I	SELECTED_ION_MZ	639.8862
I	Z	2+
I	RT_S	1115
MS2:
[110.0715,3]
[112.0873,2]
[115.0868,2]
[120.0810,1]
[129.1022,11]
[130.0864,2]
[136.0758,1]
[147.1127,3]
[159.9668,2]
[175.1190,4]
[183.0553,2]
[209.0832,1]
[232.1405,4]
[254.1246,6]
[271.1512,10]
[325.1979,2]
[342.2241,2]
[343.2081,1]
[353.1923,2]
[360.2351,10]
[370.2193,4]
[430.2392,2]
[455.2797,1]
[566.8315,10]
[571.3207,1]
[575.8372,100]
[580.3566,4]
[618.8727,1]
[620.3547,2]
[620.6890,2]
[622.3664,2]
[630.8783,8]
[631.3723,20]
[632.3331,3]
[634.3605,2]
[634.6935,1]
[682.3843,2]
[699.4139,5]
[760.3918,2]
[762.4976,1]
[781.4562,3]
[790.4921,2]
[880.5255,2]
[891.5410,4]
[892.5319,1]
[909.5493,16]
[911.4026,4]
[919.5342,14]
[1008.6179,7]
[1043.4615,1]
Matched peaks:
y1: 147.1127
y3: 360.2351
y6: 699.4139
y8: 909.5493
y8 2+: 455.2797
y9: 1008.6179
b3: 271.1512
b4: 370.2193
b6: 580.3566
b8: 790.4921
b9: 919.5342
b11 2+: 566.8315
y1-H2O: 129.1022
y1-NH3: 130.0864
y3-H2O: 342.2241
y3-NH3: 343.2081
y6-NH3: 682.3843
y8-H2O: 891.5410
y8-NH3: 892.5319
b3-NH3: 254.1246
b4-NH3: 353.1923
a8: 762.4976
p-H2O 2+: 630.8783
p-NH3 2+: 631.3723
immonium R-NH3: 112.0873
First choice: GGRVPLPIEGRK
Probability correct: 0.99
Modifications: none; Monoisotopic mass: 1277.7568 Da; Share of listed intensity explained: 49%; Neutral mass: 1277.758 Da

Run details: The sample derives from Homo sapiens. Sample details: material: right atrium biopsy; clinical group: mitral valve regurgitation; fraction: 6. The proteins were cleaved with trypsin. MS/MS on Q Exactive, fragmentation by HCD.